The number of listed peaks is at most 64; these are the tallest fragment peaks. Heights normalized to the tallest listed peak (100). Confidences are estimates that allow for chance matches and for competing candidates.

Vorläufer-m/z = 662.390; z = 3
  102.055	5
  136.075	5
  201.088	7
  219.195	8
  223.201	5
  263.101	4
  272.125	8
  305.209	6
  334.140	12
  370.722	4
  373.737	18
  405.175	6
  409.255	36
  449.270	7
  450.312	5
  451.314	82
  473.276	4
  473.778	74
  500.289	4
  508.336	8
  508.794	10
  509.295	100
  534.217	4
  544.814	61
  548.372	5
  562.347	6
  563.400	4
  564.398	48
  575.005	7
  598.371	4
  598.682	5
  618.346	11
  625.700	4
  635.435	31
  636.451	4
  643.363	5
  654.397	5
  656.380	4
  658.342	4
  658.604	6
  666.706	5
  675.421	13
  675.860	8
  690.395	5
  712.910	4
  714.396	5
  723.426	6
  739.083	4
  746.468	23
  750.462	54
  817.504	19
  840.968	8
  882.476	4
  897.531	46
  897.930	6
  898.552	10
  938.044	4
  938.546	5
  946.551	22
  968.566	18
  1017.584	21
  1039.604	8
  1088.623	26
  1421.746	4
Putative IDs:
1. [iTRAQ8plex]-SGILAAEAAFDALK[iTRAQ8plex] - 99%
Formula: C76[13C]14H149N21[15N]2O26; Share of listed intensity explained: 48%; Backbone bonds with an ion: 10 of 13; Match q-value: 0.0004; Measured neutral mass: 1984.148 Da; Residues the ladder does not order: S1-I3, L4-A5
Peaks accounted for:
y1	451.314
y4	750.462
y2	564.398
y5	897.531
y3	635.435
b9	1088.623
b5	746.468
b7	946.551
b8	1017.584
b6	817.504
y6	968.566
internal AFD	334.140
y7	1039.604
internal AAE	272.125
internal AE	201.088
cleaved tag	305.209
internal AAFD	405.175
b3	562.347
imm(E)	102.055
internal FD	263.101
parent-H2O+++	656.380
b12	1421.746

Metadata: Organism of origin: Phaeodactylum tricornutum. Conditions of this sample: material: cells. Protein digestion was performed with trypsin. What were the spectra measured on? LTQ Orbitrap Velos.